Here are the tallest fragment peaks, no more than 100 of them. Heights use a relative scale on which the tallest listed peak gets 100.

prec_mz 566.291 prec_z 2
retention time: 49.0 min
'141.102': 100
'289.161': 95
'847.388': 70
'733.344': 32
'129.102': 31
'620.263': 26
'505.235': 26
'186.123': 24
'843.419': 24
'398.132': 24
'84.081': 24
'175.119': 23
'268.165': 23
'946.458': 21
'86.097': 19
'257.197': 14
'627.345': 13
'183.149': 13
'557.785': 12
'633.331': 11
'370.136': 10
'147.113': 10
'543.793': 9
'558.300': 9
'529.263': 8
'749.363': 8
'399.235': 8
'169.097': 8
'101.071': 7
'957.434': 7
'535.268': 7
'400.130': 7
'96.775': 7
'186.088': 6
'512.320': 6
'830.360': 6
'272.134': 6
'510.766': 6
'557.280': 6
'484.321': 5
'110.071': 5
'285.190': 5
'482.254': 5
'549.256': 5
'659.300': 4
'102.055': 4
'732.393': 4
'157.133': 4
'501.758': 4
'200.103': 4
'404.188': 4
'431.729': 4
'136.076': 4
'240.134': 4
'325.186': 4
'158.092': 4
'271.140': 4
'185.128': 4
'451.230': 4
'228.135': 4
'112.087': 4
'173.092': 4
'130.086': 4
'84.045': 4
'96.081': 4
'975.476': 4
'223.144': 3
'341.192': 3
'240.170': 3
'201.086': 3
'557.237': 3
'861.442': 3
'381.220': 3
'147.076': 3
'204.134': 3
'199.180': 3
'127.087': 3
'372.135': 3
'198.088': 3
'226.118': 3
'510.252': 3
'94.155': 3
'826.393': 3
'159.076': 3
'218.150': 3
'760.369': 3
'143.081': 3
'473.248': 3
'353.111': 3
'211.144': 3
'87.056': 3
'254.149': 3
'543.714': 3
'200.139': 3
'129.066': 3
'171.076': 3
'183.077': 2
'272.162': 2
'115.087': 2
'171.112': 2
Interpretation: [Carbamidomethyl]-KVNIDTDNR [60%]; else K[Carbamidomethyl]VNIDTDNR [25%]
Too few site-determining ions to place the modification firmly.
Neutral mass: 1130.567 Da
Peak labels, assuming the first: Imm-K-NH3 = 84.081; Imm-L/I = 86.097; Imm-N = 87.056; Imm-R-NH3 = 112.087; y1-NH3 = 158.092; y1 = 175.119; b1 = 186.123; internal NI-CO = 200.139; internal NI = 228.135; a2 = 257.197; b2-NH3 = 268.165; y2-NH3 = 272.134; b2 = 285.190; y2 = 289.161; b3-H2O = 381.220; b3 = 399.235; y3 = 404.188; a4 = 484.321; y4 = 505.235; b4 = 512.320; precursor-H2O++ = 557.280; y5 = 620.263; b5 = 627.345; y6 = 733.344; b7-NH3 = 826.393; y7-NH3 = 830.360; b7 = 843.419; y7 = 847.388; y8 = 946.458

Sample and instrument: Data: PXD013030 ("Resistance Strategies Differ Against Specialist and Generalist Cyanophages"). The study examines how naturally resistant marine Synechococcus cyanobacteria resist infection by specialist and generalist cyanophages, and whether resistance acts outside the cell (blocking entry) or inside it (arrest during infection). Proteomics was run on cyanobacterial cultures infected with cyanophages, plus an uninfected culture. Sample conditions: organism: Synechococcus; treatment: cyanophage infection. The digesting enzyme was trypsin. Acquisition: HCD on Q Exactive.